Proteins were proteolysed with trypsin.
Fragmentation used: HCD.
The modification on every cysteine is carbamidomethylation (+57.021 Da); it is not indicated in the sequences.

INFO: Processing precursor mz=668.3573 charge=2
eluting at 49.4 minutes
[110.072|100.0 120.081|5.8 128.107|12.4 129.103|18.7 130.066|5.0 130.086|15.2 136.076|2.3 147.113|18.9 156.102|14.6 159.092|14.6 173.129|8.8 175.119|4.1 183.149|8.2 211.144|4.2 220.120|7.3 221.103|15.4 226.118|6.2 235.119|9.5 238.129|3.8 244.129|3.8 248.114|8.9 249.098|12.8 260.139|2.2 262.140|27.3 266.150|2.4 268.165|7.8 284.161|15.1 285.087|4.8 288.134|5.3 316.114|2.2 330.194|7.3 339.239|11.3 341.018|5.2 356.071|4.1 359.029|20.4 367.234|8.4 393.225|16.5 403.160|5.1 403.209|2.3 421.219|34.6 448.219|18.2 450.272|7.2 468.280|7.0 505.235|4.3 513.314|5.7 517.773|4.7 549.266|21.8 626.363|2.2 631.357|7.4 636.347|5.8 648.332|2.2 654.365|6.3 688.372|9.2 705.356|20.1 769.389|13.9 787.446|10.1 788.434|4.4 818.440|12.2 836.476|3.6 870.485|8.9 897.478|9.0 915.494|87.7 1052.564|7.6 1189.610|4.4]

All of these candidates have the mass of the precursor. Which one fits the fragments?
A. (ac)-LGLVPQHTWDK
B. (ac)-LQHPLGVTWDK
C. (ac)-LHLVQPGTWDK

Option B, (ac)-LQHPLGVTWDK.

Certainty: 0.99
Marked peaks: 110.072 immonium H, 128.107 a1, 129.103 y1-H2O, 130.086 y1-NH3, 147.113 y1, 156.102 b1, 159.092 immonium W, 183.149 PL-CO internal, 211.144 PL internal, 235.119 HP internal, 244.129 y2-H2O, 260.139 TW-CO internal, 262.140 y2, 266.150 b2-H2O, 268.165 PLG internal, 284.161 b2, 288.134 TW internal, 367.234 PLGV internal, 393.225 a3, 403.160 TWD internal, 403.209 b3-H2O, 421.219 b3, 448.219 y3, 468.280 PLGVT internal, 517.773 y9-H2O 2+, 549.266 y4, 631.357 b5, 648.332 y5, 654.365 PLGVTW internal, 688.372 b6, 705.356 y6, 787.446 b7, 818.440 y7, 870.485 b8-H2O, 897.478 y8-H2O, 915.494 y8, 1189.610 b10